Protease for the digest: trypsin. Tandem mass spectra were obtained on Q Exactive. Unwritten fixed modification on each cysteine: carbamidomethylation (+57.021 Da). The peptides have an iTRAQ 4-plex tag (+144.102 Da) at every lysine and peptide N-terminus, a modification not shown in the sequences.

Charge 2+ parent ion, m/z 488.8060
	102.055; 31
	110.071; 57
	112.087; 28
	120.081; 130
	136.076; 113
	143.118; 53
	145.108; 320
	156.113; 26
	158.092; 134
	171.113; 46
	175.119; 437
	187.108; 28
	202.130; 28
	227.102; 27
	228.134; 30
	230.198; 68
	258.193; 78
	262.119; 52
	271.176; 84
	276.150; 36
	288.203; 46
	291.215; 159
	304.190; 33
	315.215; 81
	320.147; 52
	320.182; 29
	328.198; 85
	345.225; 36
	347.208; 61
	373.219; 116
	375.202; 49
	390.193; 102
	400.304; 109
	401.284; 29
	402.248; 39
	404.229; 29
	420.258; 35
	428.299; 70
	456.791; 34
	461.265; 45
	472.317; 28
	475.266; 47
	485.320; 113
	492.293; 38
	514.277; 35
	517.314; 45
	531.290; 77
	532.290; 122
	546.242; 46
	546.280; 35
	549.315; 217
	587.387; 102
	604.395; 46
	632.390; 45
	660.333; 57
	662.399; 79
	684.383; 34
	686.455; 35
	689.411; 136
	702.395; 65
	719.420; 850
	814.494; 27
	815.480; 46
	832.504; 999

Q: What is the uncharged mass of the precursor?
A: The neutral mass is 975.597 Da, from (m/z − 1.00728) × 2.

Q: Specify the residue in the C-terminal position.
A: Arginine [R].

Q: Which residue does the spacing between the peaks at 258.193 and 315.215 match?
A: Between the peaks lies a gap of 57.022, matching glycine (G), for which the residue mass is 57.021.

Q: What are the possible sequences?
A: IGIGFGLR [0.99]

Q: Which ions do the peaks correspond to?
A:
m/z 719.420: y7
m/z 175.119: y1
m/z 145.108: whole tag
m/z 549.315: y5
m/z 689.411: b6
m/z 158.092: y1-NH3
m/z 120.081: Imm-F
m/z 532.290: y5-NH3
m/z 485.320: b4
m/z 400.304: a3
m/z 328.198: y3-NH3
m/z 271.176: y2-NH3
m/z 315.215: b2
m/z 662.399: y6
m/z 258.193: b1
m/z 428.299: b3
m/z 230.198: a1
m/z 702.395: y7-NH3
m/z 143.118: internal GI-CO
m/z 262.119: internal GFG
m/z 375.202: internal GIGF
m/z 475.266: y4-NH3
m/z 604.395: a5
m/z 288.203: y2
m/z 171.113: internal GI
m/z 632.390: b5
m/z 492.293: y4
m/z 345.225: y3
m/z 228.134: internal GIG
m/z 112.087: Imm-R-NH3

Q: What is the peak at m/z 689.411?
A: The peak at m/z 689.411 belongs to b6, i.e. the first 6 residues (IGIGFG), charge 1+.